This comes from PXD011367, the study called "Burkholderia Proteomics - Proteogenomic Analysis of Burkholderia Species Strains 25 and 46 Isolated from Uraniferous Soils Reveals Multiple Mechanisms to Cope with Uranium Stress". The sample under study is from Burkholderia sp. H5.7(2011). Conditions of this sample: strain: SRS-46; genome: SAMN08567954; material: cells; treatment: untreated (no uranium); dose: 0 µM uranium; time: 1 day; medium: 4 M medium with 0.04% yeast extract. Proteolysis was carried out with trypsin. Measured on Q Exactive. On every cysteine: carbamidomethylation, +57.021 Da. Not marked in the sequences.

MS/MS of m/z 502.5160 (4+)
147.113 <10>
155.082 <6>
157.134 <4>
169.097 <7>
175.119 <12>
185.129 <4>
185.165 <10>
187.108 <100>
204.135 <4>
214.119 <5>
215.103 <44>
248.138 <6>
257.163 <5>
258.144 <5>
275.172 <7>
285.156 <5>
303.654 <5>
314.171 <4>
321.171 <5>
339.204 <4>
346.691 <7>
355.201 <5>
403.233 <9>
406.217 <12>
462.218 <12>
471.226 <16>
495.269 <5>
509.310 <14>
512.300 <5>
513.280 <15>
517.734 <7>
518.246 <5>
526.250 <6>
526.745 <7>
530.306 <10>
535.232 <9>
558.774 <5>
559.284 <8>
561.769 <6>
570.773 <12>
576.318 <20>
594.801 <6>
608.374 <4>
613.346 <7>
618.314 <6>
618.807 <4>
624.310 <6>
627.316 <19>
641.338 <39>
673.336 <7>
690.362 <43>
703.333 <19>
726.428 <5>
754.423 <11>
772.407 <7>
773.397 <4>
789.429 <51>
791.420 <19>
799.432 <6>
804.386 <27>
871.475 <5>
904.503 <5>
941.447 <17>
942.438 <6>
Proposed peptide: ERLNQLLAQHTGQDVER
Posterior probability: 99%
Could also be: none close
Modifications: none
Formula: C83H139N29O29
Calculated mass: 2006.0293 Da
Error: +2.8 ppm
Bonds covered: 9 of 16
Observed mass: 2006.035 Da
Fragment annotation:
147.113 <10> unknown
155.082 <6> unknown
157.134 <4> unknown
169.097 <7> unknown
175.119 <12> y1
185.129 <4> unknown
185.165 <10> unknown
187.108 <100> unknown
204.135 <4> unknown
214.119 <5> unknown
215.103 <44> unknown
248.138 <6> b4-H2O++
257.163 <5> unknown
258.144 <5> unknown
275.172 <7> unknown
285.156 <5> unknown
303.654 <5> unknown
314.171 <4> unknown
321.171 <5> b5++
339.204 <4> unknown
346.691 <7> unknown
355.201 <5> unknown
403.233 <9> y3
406.217 <12> unknown
462.218 <12> y8-H2O++
471.226 <16> y8++
495.269 <5> b4-H2O
509.310 <14> unknown
512.300 <5> unknown
513.280 <15> b4
517.734 <7> unknown
518.246 <5> unknown
526.250 <6> y9-H2O++
526.745 <7> y9-NH3++
530.306 <10> unknown
535.232 <9> unknown
558.774 <5> unknown
559.284 <8> unknown
561.769 <6> y10-H2O++
570.773 <12> y10++
576.318 <20> unknown
594.801 <6> unknown
608.374 <4> unknown
613.346 <7> a5
618.314 <6> y11-H2O++
618.807 <4> y11-NH3++
624.310 <6> b5-NH3
627.316 <19> y11++
641.338 <39> b5
673.336 <7> unknown
690.362 <43> unknown
703.333 <19> y6
726.428 <5> a6
754.423 <11> b6
772.407 <7> unknown
773.397 <4> unknown
789.429 <51> unknown
791.420 <19> unknown
799.432 <6> unknown
804.386 <27> y7
871.475 <5> unknown
904.503 <5> unknown
941.447 <17> y8
942.438 <6> unknown